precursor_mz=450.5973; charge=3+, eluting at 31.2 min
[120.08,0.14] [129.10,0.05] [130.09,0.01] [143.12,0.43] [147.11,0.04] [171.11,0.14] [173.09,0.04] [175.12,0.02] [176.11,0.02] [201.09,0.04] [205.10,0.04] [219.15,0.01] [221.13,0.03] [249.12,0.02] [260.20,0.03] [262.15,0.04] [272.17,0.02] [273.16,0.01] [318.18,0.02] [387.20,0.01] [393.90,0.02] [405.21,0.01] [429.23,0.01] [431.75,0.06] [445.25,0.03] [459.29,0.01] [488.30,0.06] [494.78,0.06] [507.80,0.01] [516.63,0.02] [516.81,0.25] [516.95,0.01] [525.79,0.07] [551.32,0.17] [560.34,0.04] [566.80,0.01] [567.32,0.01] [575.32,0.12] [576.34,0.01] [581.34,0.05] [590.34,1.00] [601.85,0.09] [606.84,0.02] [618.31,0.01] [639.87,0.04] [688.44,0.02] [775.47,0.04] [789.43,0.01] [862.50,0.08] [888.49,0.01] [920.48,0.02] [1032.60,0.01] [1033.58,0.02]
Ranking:
- AVFGLSSKTAQLK (99%)
Formula: C61H104N16O18
Calculated monoisotopic mass: 1348.7715 Da
Error: -1.0 ppm
Matched intensity: 76%
Observed mass: 1348.770 Da
Assigned peaks:
  590.34 y11++
  143.12 a2
  516.81 y10++
  171.11 b2
  120.08 imm. F
  575.32 b6
  862.50 y8
  431.75 y8++
  129.10 y1-H2O
  581.34 y11-H2O++
  560.34 y5
  775.47 y7
  639.87 y12++
  147.11 y1
  205.10 internal FG
  173.09 internal TA
  260.20 y2
  688.44 y6
  318.18 b3
  393.90 y11+++
  507.80 y10-H2O++
  130.09 y1-NH3
  459.29 y4
  405.21 internal FGLS
  1032.60 y10

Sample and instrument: Recorded for this sample: run type: standard. Fragmentation: HCD. The peptides are synthetic standards.